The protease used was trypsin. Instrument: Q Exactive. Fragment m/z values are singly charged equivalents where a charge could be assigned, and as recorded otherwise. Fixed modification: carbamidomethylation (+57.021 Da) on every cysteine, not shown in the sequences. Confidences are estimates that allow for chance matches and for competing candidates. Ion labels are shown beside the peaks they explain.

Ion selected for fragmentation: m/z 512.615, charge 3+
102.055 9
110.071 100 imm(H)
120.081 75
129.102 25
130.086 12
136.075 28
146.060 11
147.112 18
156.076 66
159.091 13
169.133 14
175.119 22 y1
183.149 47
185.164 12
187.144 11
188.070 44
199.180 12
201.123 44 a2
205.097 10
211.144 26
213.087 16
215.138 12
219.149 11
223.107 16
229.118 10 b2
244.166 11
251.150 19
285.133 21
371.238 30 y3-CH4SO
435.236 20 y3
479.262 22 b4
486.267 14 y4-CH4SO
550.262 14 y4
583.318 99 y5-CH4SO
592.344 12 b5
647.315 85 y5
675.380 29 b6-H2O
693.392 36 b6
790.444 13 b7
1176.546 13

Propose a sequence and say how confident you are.
* DILHITPVPDIM[Oxidation]R, probability 99%